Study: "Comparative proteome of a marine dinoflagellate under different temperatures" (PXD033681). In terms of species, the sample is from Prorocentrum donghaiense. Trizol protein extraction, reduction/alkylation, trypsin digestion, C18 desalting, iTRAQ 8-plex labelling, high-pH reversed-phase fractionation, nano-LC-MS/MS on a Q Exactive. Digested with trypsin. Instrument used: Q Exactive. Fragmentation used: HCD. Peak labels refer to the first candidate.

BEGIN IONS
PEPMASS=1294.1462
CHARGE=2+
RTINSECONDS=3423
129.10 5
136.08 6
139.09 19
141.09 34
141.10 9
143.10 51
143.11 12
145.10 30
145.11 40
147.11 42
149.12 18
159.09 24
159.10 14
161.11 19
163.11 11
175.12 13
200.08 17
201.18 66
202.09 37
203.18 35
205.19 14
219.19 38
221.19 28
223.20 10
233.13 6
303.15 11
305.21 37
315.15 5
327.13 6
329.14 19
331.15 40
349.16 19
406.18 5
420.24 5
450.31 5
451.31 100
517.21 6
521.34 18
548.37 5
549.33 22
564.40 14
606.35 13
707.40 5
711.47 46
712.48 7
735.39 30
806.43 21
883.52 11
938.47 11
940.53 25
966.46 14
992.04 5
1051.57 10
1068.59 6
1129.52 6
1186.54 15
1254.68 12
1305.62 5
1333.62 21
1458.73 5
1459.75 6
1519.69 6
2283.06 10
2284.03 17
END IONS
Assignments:
ion	m/z
y1	451.31
y3	711.47
intact tag	305.21
b4	735.39
y6	940.53
immonium W	159.09
b2	549.33
b9	1333.62
b5	806.43
a2	521.34
b8	1186.54
b6	966.46
y2	564.40
b3	606.35
y8	1254.68
a6	938.47
y5	883.52
y7-NH3	1051.57
b7	1129.52
b10	1519.69
immonium Y	136.08
y7	1068.59
a9	1305.62
a4	707.40
Likeliest peptide: (+304.21)-PFGEAC(+57.02)YGFWQGGDFIK(+304.21), 0.99
Formula: C108[13C]14H171N27[15N]2O31S
Precursor mass error: -1.9 ppm
Cleavages seen: 14 of 16
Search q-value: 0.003
Protein match: ribulose-bisphosphate carboxylase (rbcL, U3NHZ5)
Protein positions: 219-235
Measured neutral mass: 2586.278 Da
Order not shown by the fragments: P1-F2, G13-D14